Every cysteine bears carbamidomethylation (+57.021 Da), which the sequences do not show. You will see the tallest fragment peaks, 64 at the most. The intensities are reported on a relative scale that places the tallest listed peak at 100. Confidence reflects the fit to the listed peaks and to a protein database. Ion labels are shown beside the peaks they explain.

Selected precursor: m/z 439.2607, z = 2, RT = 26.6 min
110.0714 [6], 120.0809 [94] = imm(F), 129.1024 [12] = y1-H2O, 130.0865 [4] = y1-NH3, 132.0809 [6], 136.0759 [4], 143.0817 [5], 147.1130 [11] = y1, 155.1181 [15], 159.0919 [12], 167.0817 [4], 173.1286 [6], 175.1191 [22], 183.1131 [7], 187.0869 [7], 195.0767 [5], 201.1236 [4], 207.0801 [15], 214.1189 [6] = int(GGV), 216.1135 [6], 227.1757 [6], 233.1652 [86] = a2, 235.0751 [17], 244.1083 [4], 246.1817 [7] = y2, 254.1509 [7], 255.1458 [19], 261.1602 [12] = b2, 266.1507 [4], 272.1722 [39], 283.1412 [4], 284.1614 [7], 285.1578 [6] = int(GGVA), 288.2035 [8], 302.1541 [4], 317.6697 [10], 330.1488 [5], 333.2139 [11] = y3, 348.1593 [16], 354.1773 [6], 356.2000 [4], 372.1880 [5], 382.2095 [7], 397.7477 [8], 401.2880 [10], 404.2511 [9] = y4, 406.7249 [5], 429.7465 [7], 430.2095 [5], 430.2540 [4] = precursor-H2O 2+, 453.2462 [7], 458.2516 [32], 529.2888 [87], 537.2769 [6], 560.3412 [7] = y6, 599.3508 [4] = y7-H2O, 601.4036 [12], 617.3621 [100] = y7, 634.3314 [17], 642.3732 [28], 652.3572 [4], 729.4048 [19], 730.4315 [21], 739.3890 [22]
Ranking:
1) FLGGVASVK | very strong, 99%
Modifications: none; Molecular formula: C41H68N10O11; Mass error: -0.1 ppm; Matched intensity: 39%; Cleavages seen: 6 of 8; Measured neutral mass: 876.507 Da; Residues whose order the peaks leave open: F1-L2, G4-V5
Apparently also in the isolation window: M(ox)SIAWPR, charge 2, m/z 438.72; its peaks: 175.1191: y1, 235.0751: b2, 272.1722: y2, 348.1593: b3, 458.2516: y3, 529.2888: y4, 642.3732: y5, 729.4048: y6

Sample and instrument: Origin (species): Arabidopsis thaliana. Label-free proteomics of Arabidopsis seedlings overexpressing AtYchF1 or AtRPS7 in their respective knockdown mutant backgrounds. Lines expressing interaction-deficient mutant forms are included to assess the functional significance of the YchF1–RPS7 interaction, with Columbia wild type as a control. Enzyme used for proteolysis: trypsin. MS instrument: Orbitrap Fusion Lumos | fragmentation: HCD.